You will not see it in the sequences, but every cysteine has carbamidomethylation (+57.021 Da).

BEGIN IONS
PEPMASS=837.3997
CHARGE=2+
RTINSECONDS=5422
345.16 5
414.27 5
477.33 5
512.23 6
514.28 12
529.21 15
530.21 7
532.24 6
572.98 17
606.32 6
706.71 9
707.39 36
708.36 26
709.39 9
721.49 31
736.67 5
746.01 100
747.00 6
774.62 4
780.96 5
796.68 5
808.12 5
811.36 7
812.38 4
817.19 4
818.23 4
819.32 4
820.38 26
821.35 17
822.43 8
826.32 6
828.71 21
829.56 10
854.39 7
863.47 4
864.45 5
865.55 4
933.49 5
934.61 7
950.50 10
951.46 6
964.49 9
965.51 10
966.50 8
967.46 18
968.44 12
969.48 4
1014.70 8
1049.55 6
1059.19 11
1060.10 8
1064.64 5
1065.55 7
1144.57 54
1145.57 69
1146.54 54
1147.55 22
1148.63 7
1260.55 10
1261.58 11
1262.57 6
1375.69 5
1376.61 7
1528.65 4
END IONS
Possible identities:
- ALNDDPDLITEQAMK: 0.90
Theoretical neutral mass: 1672.7978 Da
Bond coverage: 8 of 14
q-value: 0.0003
Residues whose order the peaks leave open: A1-N3, P6-D7, Q12-K15
Peak annotations: {"414.27": "b4", "477.33": "y4", "512.23": "b5-NH3", "529.21": "b5", "530.21": "b5 M+1", "606.32": "y5", "707.39": "y6", "820.38": "y7", "821.35": "y7 M+1", "826.32": "a8", "828.71": "parent-H2O++", "854.39": "b8", "933.49": "y8", "950.50": "b9-NH3", "951.46": "b9-NH3 M+1", "967.46": "b9", "968.44": "b9 M+1", "1145.57": "y10", "1146.54": "y10 M+1", "1260.55": "y11", "1375.69": "y12"}

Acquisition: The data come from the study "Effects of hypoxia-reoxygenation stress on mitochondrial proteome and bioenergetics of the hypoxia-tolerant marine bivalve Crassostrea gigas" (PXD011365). Sample from Magallana gigas. Protease: trypsin. Fragmented by CID. Fragments were measured at unit resolution, so match them within 0.5 m/z.